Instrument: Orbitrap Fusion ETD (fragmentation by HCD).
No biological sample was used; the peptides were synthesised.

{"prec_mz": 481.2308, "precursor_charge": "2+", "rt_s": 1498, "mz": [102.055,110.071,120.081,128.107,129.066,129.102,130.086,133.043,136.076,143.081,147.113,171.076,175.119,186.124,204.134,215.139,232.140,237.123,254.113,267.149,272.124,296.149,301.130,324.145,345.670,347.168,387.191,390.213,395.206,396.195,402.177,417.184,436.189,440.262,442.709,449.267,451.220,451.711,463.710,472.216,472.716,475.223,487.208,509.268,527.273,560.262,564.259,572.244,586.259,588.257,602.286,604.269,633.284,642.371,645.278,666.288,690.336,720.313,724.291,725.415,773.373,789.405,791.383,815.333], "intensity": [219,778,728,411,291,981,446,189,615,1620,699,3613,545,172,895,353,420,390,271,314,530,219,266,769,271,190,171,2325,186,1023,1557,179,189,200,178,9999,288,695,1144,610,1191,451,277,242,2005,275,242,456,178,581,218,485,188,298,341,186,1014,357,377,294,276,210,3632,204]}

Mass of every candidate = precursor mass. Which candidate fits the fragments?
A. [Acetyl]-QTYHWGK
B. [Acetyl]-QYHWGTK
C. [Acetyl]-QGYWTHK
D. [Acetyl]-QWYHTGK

Answer: A, [Acetyl]-QTYHWGK. Looking at matched b and y ions, we get 11 for A, 5 for B, 5 for C and 6 for D.

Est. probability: 85%
Identified fragments:
- y1 +K, 147.113
- y2 +G, 204.134
- y3 +W, 390.213
- y4 +H, 527.273
- y5 +Y, 690.336
- y5(2+), 345.670
- y6 +T, 791.383
- y6(2+), 396.195
- b1 +[Acetyl]-Q, 171.076
- b2 +T, 272.124
- b4 +YH, 572.244
- y1-H2O, 129.102
- y1-NH3, 130.086
- y2-H2O, 186.124
- y6-H2O, 773.373
- y6-H2O(2+), 387.191
- b2-H2O, 254.113
- a1, 143.081
- p-NH3(2+), 472.716
- int HW-CO, 296.149
- int YH, 301.130
- int HW, 324.145
- int TYH, 402.177
- int YHW, 487.208
- int TYHW, 588.257
- Imm-H, 110.071
- Imm-Y, 136.076